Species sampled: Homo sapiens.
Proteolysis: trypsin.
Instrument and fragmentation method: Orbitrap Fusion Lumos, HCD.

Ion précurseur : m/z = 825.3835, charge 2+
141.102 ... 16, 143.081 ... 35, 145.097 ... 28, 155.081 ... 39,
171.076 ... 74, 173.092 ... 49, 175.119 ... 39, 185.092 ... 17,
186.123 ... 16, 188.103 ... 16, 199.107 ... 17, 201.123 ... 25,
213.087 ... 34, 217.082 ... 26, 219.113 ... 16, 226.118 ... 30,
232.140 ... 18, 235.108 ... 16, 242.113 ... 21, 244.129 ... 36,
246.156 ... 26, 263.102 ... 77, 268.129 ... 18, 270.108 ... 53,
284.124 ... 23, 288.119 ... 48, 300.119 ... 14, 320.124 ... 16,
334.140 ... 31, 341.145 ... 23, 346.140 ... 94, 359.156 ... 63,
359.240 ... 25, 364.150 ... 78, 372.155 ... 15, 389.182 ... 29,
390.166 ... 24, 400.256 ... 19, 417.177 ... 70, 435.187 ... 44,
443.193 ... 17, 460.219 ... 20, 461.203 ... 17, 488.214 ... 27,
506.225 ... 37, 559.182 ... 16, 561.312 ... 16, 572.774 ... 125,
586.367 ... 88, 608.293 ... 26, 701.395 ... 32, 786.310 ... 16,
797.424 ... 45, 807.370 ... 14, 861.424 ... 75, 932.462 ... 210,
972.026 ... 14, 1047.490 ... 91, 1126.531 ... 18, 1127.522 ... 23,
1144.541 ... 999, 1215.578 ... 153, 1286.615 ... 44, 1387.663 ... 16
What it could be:
1. FDTAAPDAC[Carbamidomethyl]DNILAR, probability 99%
PTMs: carbamidomethylation on C9
Formula: C69H108N20O25S
Calculated mass: 1648.7515 Da
Matched intensity: 84%
Protein match: Latent-transforming growth factor beta-binding protein 4 (LTBP4, Q8N2S1)
Residues: 1185-1199
Species: Homo sapiens
Observed mass: 1648.752 Da
Residues whose order the peaks leave open: F1-D2, N11-I12
Peak assignments:
143.08  AA internal
145.10  TA-CO internal
155.08  TA-H2O internal
173.09  TA internal
175.12  y1
185.09  PD-CO internal
213.09  PD internal
217.08  DT internal
226.12  TAA-H2O internal
235.11  a2
244.13  TAA internal
246.16  y2
263.10  b2
270.11  DTA-H2O internal
284.12  APD internal
288.12  DTA internal
346.14  b3-H2O
359.16  DTAA internal
359.24  y3
364.15  b3
417.18  b4-H2O
435.19  b4
488.21  b5-H2O
506.23  b5
559.18  PDAC[Carbamidomethyl]D internal
572.77  y10^2
586.37  y5
608.29  y11^2
701.40  y6
861.42  y7
932.46  y8
1047.49  y9
1126.53  y10-H2O
1127.52  y10-NH3
1144.54  y10
1215.58  y11
1286.62  y12
1387.66  y13